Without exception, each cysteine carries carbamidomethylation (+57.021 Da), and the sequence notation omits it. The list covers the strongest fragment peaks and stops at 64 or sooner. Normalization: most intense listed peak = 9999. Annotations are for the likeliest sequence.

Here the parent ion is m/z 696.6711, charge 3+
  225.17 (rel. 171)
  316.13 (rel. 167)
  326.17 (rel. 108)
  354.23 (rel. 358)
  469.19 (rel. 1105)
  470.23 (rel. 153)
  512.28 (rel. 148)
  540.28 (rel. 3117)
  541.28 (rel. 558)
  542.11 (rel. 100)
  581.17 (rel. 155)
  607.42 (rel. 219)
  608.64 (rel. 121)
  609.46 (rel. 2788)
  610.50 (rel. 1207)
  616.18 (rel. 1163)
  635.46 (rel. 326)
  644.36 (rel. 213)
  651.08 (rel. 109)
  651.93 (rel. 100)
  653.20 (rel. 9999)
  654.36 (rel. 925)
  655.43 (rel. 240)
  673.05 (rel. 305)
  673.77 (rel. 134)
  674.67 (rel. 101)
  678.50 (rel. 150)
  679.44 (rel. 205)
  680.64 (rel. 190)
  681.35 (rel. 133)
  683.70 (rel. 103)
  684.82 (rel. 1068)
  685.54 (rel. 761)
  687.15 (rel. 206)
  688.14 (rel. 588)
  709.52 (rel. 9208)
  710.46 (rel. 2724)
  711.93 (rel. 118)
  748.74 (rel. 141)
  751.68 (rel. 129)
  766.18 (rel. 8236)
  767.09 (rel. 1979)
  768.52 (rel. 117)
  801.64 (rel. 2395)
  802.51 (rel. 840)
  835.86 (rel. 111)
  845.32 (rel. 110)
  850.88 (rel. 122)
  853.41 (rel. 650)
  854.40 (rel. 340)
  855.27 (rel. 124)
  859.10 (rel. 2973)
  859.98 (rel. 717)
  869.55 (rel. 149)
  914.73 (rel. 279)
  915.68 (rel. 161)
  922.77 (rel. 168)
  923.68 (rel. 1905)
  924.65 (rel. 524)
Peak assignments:
609.46 y11²⁺
653.20 y12²⁺ +S
709.52 y13²⁺ +L
766.18 y14²⁺ +L
801.64 y15²⁺ +A
859.10 y16²⁺ +D
923.68 y17²⁺ +E
616.18 y17³⁺
354.23 b3-H2O
469.19 b4-H2O
540.28 b5-H2O
470.23 b4-H2O 13C
541.28 b5-H2O 13C
Putative peptide: ELEDALLSGEIDMAVHSMK 0.90
Formula: C88H146N22O32S2; Error: -0.0 ppm; Share of listed intensity explained: 71%; Bonds covered: 7 of 18; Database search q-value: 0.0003; Observed mass: 2086.991 Da; Order taken from the database: E1-L2, G9-K19

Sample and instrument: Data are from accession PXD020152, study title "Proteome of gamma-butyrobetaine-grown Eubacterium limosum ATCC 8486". The sample is from Eubacterium limosum. Experimental condition: strain: ATCC 8486; genome: CP019962.1; material: cells; treatment: gamma-butyrobetaine as growth substrate; dose: 50 mM; medium: defined anaerobic low salt medium. Enzyme used for proteolysis: trypsin. Instrument = Orbitrap Fusion. Fragment tolerance: 0.5 m/z.